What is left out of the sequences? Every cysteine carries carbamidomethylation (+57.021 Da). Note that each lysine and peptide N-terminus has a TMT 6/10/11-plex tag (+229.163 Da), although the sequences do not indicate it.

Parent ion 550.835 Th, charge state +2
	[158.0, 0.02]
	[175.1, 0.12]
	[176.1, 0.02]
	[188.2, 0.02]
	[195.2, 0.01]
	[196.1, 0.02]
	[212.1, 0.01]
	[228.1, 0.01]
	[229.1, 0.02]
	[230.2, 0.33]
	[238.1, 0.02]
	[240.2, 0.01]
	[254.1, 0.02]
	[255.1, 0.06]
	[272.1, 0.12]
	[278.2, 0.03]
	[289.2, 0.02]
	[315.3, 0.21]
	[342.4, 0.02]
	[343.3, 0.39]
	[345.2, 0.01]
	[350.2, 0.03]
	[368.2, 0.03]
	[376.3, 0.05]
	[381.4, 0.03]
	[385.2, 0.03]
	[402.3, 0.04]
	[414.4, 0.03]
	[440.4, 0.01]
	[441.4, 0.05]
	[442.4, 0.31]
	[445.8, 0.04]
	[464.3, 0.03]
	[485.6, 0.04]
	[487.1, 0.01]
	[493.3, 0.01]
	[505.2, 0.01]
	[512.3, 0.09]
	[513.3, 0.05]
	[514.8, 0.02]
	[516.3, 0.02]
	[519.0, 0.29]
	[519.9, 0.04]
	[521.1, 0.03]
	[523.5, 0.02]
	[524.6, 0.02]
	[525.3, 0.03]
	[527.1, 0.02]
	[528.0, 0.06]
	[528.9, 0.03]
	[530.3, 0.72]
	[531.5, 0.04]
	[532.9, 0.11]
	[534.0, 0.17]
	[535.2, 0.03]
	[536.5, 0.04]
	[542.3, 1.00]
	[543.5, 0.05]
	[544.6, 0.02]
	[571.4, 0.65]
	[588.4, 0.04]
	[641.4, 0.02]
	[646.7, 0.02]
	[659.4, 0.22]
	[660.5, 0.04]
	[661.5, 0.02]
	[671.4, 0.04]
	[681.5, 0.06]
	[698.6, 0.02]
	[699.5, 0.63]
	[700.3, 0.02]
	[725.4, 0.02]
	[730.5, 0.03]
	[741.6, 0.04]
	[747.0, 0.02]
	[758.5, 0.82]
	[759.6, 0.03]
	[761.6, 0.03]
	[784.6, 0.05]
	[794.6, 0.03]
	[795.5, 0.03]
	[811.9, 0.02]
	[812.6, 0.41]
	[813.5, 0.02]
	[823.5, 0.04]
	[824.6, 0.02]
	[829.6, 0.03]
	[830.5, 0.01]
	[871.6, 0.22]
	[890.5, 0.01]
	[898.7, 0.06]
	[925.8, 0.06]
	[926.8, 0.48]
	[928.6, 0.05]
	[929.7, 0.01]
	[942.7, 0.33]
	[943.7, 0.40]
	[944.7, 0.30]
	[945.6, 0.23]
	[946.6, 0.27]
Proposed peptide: IVEQINR (prob. 99%)
Molecular formula: C45[13C]4H86N13[15N]O14
Backbone bonds with an ion: 6 of 6
Source protein: Fermitin family homolog 3 (FERMT3, Q86UX7)
Protein's organism: Homo sapiens
Residues whose order the peaks leave open: none
Matched peaks: 542.3 = parent-H2O^2+, 758.5 = y6, 530.3 = y4, 571.4 = b3, 699.5 = b4, 926.8 = b6, 812.6 = b5, 343.3 = b1, 442.4 = b2, 659.4 = y5, 315.3 = a1, 272.1 = y2-NH3, 175.1 = y1, 512.3 = y4-H2O, 681.5 = b4-H2O, 784.6 = a5, 660.5 = y5 13C, 402.3 = y3, 794.6 = b5-H2O, 414.4 = a2, 759.6 = y6 13C, 289.2 = y2, 813.5 = b5 13C, 641.4 = y5-H2O

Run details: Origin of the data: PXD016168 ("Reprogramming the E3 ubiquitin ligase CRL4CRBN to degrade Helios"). Source organism: Homo sapiens. Sample conditions: run type: fraction series; strain: Jurkat; material: cells; health: T-cell acute lymphoblastic leukemia cell line; time: 4 hours; tmt channels: vehicle (DMSO) x3, ALV1 1 µM, ALV2 1 µM; fraction: 20. The digestion used trypsin. The mass spectrometer used was Orbitrap Fusion Lumos, with CID as the fragmentation method. Fragment m/z values are accurate only to about 0.5.